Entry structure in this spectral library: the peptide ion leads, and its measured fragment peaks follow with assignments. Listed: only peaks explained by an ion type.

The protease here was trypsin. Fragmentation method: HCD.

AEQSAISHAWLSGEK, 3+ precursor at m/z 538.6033
101.071|34 <Imm-Q>
102.055|44 <Imm-E>
110.071|20 <Imm-H>
129.102|16 <y1-H2O>
130.086|12 <y1-NH3>
131.082|4 <internal SA-CO>
147.113|21 <y1>
159.077|5 <internal SA>
159.092|5 <Imm-W>
173.092|100 <a2>
188.103|4 <internal QS-CO>
197.103|4 <internal SH-CO>
198.088|6 <internal QS-H2O>
201.087|42 <b2>
209.103|4 <internal HA>
216.098|8 <internal QS>
225.098|12 <internal SH>
240.098|9 <internal EQ-H2O>
258.108|4 <internal EQ>
258.145|5 <y2-H2O>
269.125|5 <internal QSA-H2O>
276.156|5 <y2>
287.136|11 <internal QSA>
296.136|7 <internal SHA>
333.177|14 <y3>
409.219|4 <internal AISH>
420.210|28 <y4>
464.238|18 <y8++>
482.216|6 <internal SHAW>
507.755|32 <y9++>
533.294|18 <y5>
564.296|16 <y10++>
599.816|16 <y11++>
643.331|25 <y12++>
698.355|10 <y13-H2O++>
698.849|37 <y13-NH3++>
707.359|5 <y13++>
719.373|31 <y6>
762.877|5 <y14-H2O++>
790.410|43 <y7>
927.471|20 <y8>
1014.501|39 <y9>
1127.582|8 <y10>
1198.623|5 <y11>
Probability: 99%